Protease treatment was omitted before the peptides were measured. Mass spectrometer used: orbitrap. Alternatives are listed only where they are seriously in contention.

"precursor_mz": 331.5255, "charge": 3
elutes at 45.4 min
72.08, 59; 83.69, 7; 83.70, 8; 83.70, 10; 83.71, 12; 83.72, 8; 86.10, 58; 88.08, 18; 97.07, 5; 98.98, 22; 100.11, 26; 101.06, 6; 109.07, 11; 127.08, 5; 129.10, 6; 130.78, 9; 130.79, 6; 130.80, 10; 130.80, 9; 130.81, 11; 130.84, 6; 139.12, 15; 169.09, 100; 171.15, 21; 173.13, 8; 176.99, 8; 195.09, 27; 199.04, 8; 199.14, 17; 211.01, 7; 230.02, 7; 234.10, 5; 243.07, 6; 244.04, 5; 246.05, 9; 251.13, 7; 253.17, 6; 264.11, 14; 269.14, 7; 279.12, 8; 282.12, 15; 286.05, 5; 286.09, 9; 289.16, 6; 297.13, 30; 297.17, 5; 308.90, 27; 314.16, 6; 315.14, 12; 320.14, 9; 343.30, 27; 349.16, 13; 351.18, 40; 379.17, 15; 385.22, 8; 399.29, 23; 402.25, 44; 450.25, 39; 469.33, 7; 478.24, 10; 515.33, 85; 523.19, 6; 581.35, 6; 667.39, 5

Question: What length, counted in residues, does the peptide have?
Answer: 9 residues.

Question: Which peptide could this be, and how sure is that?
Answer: GHSPVLRNI
Assignment confidence: 0.99

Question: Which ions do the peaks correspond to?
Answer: 402.25: y3 +RNI; 515.33: y4 +L; 195.09: b2 +GH; 282.12: b3 +S; 379.17: b4 +P; 478.24: b5 +V; 385.22: y3-NH3; 264.11: b3-H2O; 351.18: a4; 450.25: a5; 72.08: V immonium; 86.10: L/I immonium

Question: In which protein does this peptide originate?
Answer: M-phase inducer phosphatase 2 (CDC25B, P30305), residues 158 to 166.

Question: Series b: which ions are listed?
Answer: b2, b3, b4 and b5.